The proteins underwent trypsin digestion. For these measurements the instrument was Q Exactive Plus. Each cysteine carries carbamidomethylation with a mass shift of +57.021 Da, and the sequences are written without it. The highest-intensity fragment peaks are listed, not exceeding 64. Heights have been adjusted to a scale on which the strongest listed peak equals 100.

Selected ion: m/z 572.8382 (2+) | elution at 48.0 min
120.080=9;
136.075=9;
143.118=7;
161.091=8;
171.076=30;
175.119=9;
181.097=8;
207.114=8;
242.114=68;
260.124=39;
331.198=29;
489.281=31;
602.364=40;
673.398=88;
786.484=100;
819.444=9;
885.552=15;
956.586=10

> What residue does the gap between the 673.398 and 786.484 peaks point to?
Observed 113.086, residue mass 113.084, matched to leucine or isoleucine (L/I).

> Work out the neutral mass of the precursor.
1143.662 Da, from (m/z − 1.00728) × 2.

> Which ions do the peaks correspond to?
y1 +R at 175.119; y4 +TNV at 489.281; y5 +I at 602.364; y6 +A at 673.398; y7 +L at 786.484; y8 +V at 885.552; y9 +A at 956.586; b3 +TSA at 260.124; b2-H2O at 171.076; b3-H2O at 242.114; a2 at 161.091

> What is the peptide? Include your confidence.
TSAVLAITNVR
Match confidence: 0.99

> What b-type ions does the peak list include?
b3.

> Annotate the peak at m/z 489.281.
The m/z 489.281 peak is y4, meaning the last 4 residues (TNVR), charge 1+.

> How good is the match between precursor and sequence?
The error is +0.6 ppm relative to the theoretical m/z of 572.8379.

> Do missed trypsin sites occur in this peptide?
None.